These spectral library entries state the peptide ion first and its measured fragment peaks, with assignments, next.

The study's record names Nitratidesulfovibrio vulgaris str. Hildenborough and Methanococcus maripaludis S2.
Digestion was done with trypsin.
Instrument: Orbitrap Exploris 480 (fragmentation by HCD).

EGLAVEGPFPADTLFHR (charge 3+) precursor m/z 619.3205
102.0554	60	a1
110.0719	78	imm. H
120.0812	144	imm. F
127.0868	58	internal-GP-28
129.1027	90	?
136.0761	114	?
141.1028	37	internal-PA-28
143.1185	88	internal-GL-28
155.0821	135	internal-GP
157.1347	49	internal-LA-28
169.0613	62	b2-18
169.0979	36	internal-PA
171.1136	72	internal-GL
175.1196	124	y1
185.1290	46	internal-LA
187.0719	133	b2
217.1347	134	internal-PF-28
223.1570	58	?
229.1185	39	internal-VE
245.1298	53	internal-PF
251.1517	36	?
254.1505	64	?
266.1143	93	internal-EGP-18
282.1466	141	b3-18
284.1246	81	internal-EGP
300.1565	170	b3
302.1511	58	internal-GPF
312.1826	56	y2
325.1882	82	?
338.1462	57	?
343.2018	35	a4
353.1831	200	b4-18
371.1925	67	b4
385.1863	84	?
403.1988	79	?
424.2576	43	?
452.2502	38	b5-18
459.2469	90	y3
470.2634	42	b5
478.7534	473	y8^2
552.2845	59	y9^2
572.3329	54	y4
600.8144	89	y10^2
629.3284	247	y11^2
671.3408	69	?
673.3812	159	y5
684.8407	104	y12-18^2
685.3516	67	?
693.8478	93	y12^2
720.4074	37	?
743.3777	45	y13^2
778.3934	36	?
778.9051	44	y14^2
788.4105	140	y6
803.4044	40	?
807.4401	61	?
859.4486	128	y7
938.4787	53	?
939.4844	64	?
956.4995	999	y8
1053.5034	61	?
1103.5670	105	y9
1200.6208	40	y10
1257.6461	61	y11
Estimated probability: 99%

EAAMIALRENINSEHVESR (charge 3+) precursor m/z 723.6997
102.0550	62	a1
104.0531	40	imm. M
110.0715	99	imm. H
129.1025	113	?
155.0818	70	?
173.0923	216	a2
175.1193	92	y1
183.0767	84	b2-18
201.0876	242	b2
226.1191	62	?
254.1141	72	b3-18
262.1517	172	y2
272.1249	313	b3
309.1563	144	?
314.1655	113	y5^2
375.1706	44	a4
385.1536	111	b4-18
391.1951	77	y3
403.1663	107	b4
422.2035	63	y7^2
479.2248	59	y8^2
490.2614	120	y4
498.2368	44	b5-18
589.6442	61	?
627.3232	232	y5
633.3236	79	y16^3
651.3355	41	?
657.0038	165	y17^3
680.6842	103	y18^3
689.3034	71	?
697.3940	32	?
706.3324	131	?
707.3127	252	?
711.6832	39	?
712.0192	134	?
717.6944	607	p-18^3
735.3592	103	y12^2
756.3616	68	y6
783.3964	36	y13-17^2
791.9018	230	y13^2
818.4255	31	?
818.9080	129	y14-17^2
827.4204	999	y14^2
840.4088	42	b15^2
843.3981	163	y7
874.9627	44	y15-18^2
875.4534	115	y15-17^2
883.9644	923	y15^2
884.9529	70	?
940.4460	37	?
940.9805	75	?
945.9706	35	?
949.4833	652	y16^2
954.4747	41	b17^2
957.4399	170	y8
976.4940	88	y17-17^2
985.0015	721	y17^2
1007.4910	35	?
1014.4960	41	?
1015.4938	50	?
1020.5214	116	y18^2
1081.5549	54	b10-18
1099.5618	83	b10
1140.5955	31	?
Estimated probability: 99%

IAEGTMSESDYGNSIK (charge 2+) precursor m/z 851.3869
102.0554	43	imm. E
104.0532	36	imm. M
110.0717	30	?
122.1708	32	?
129.1026	49	y1-18
147.1131	81	y1
157.1341	262	a2
185.1291	442	b2
201.0884	92	internal-AE
258.1102	59	internal-AEG
260.1972	45	y2
270.1101	90	internal-EGT-18
272.1077	29	?
288.1196	102	internal-EGT
307.1419	35	?
314.1724	105	b3
325.1506	78	?
341.1472	86	?
347.2310	72	y3
359.1578	79	internal-AEGT
371.1954	46	b4
401.1482	56	?
444.2520	53	y4-17
454.2332	100	b5-18
461.2716	53	y4
470.1671	43	?
472.1824	36	?
472.2444	45	b5
488.1795	45	?
490.1966	50	?
518.2949	191	y5
585.2707	74	b6-18
603.2869	42	b6
657.2885	46	y12-18^2
681.3591	281	y6
685.7996	59	y13-18^2
741.3193	30	?
745.9017	35	?
750.3242	54	y14-18^2
759.3276	53	y14^2
785.8396	66	y15-18^2
794.8454	28	y15^2
796.3879	147	y7
819.9191	54	?
823.5289	57	?
833.3733	44	?
842.3826	83	p-18^2
843.4030	28	?
883.4192	464	y8
994.4515	49	y9-18
1012.4626	347	y9
1081.4845	80	y10-18
1082.4714	49	y10-17
1099.4945	999	y10
1211.6636	57	?
1212.5391	59	?
1230.5356	558	y11
1331.5836	187	y12
1370.6036	54	y13-18
1371.5742	41	y13-17
1388.6063	385	y13
1499.6519	62	?
1517.6464	161	y14
1588.6875	57	y15
Estimated probability: 99%

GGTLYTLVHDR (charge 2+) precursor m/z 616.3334
101.0712	37	?
110.0720	54	imm. H
113.3957	30	?
120.0813	63	?
129.1028	115	?
136.0762	56	imm. Y
143.1181	28	?
147.1134	44	?
175.1197	129	y1
185.1657	774	?
187.1450	29	?
198.0882	42	b3-18
213.0884	41	?
213.1608	267	?
215.1392	33	?
216.0991	93	b3
234.1460	77	?
258.1455	51	?
270.1105	25	?
283.1773	61	?
311.1720	32	b4-18
329.1809	27	b4
341.7158	30	?
363.1903	39	?
371.2436	40	?
387.1888	35	?
427.2056	73	y3
458.2283	66	?
464.2377	202	?
501.7460	33	?
506.2751	28	?
511.2082	33	?
526.2752	99	y4
527.2854	28	?
557.2928	54	?
563.3071	90	?
572.2842	26	?
599.2881	28	?
607.3104	26	?
607.8167	101	p-17^2
624.3904	44	?
634.3445	163	?
639.3631	70	y5
640.3527	44	?
662.3716	31	?
682.4300	110	?
740.4089	220	y6
745.3829	38	?
763.3871	222	?
769.3715	34	?
775.4109	51	?
787.3872	32	?
836.4725	28	?
837.4679	31	?
876.4744	59	?
892.4224	43	?
903.4724	239	y7
933.4932	141	?
1002.5135	60	?
1003.4935	31	?
1016.5479	41	y8
1020.5243	999	?
1066.5829	33	?
1119.5953	67	?
Estimated probability: 90%

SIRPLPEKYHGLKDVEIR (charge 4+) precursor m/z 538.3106
110.0717	178	imm. H
129.1027	991	?
136.0760	103	imm. Y
143.1185	108	?
173.1292	317	a2
175.1196	207	y1
183.1500	141	?
187.1084	97	?
201.1243	96	b2
227.1039	79	internal-PE
270.1880	351	?
288.2042	511	y2
301.1305	118	internal-YH
356.2053	74	y9^3
357.2260	283	b3
380.2233	149	y6^2
410.5605	66	y10^3
417.2475	336	y3
453.2615	89	y11^3
454.2826	69	b4
455.2726	71	?
465.2762	152	y8^2
471.5788	76	?
507.2972	178	b13^3
516.3164	413	y4
524.8093	77	?
528.6257	326	y13^3
533.8067	719	y9^2
534.0572	214	p-17^4
539.9712	99	?
542.8142	60	b9^2
545.6411	142	b14^3
545.9747	194	b14^3+i
551.2902	80	?
567.3639	999	b5
569.3355	100	?
578.6646	74	b15^3
597.3498	98	?
597.8314	112	?
611.3448	166	b10^2
615.3389	392	y10^2
621.6780	105	b16^3
631.3442	808	y5
639.8545	189	b11^2
645.0311	69	?
650.7057	109	y16^3
679.3861	328	y11^2
682.3983	167	?
688.4000	68	y17^3
696.3955	409	b12^2
706.8638	108	?
734.9031	117	y12-18^2
743.9080	266	y12^2
759.4401	258	y6
765.4662	101	a7
792.4426	380	?
793.4577	471	b7
817.9598	60	b14^2
849.4370	65	?
867.4039	113	?
905.4285	78	?
921.5563	119	b8
929.5458	258	y8
1066.6035	93	y9
Estimated probability: 99%